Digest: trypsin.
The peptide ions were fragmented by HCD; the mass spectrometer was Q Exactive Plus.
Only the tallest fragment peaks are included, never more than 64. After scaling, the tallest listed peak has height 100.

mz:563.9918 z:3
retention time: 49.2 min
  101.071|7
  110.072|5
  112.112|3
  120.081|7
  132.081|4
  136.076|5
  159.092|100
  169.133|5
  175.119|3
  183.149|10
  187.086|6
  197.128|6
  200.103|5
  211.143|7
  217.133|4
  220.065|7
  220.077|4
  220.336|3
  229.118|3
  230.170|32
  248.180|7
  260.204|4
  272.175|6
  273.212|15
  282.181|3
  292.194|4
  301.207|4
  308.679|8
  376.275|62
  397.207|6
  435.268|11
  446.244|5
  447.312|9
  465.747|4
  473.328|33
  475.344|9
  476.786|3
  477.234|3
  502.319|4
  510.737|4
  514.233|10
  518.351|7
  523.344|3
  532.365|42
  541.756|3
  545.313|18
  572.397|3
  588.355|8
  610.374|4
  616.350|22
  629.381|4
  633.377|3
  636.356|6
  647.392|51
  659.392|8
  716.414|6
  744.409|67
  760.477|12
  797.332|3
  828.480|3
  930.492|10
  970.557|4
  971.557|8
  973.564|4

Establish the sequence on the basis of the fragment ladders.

The precursor is at m/z 563.9918, its charge is 3+, and its neutral mass is 1688.954 Da.

Beginning at water plus a proton (19.018), read the y ions from the C-terminus:
y1 376.275: +357.257 = K(+229.16)
y2 475.344: +99.069 = V
y3 532.365: +57.021 = G
y4 647.392: +115.027 = D
y5 760.477: +113.085 = L/I
The gap from the last y ion to the whole peptide (MH+) is 929.48, which corresponds to an unread stretch

b series (read from the N-terminus; start 1.007, a proton):
b2 446.244: +445.237 = a gap, perhaps D + T, or E + S, after taking off the terminal +229.16
b3 545.313: +99.069 = V
b4 616.350: +71.037 = A
b5 744.409: +128.059 = Q
b6 930.492: +186.083 = W

Partial sequence: [445.237]VAQWLDGVK[+229.1629]. L is written for L/I.

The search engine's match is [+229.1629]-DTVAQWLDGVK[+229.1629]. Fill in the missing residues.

445.237 Da is [+229.1629]-DT, whose residues add up to 445.238.
The peptide's calculated mass is 1688.950 Da.

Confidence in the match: very strong, 99%
Peak annotations:
159.092,imm W
744.409,b5
376.275,y1
647.392,y4
532.365,y3
230.170,cleaved tag
616.350,b4
545.313,b3
760.477,y5
930.492,b6
475.344,y2
588.355,a4
101.071,imm Q
716.414,a5
200.103,AQ internal
446.244,b2
629.381,y4-H2O
229.118,LD internal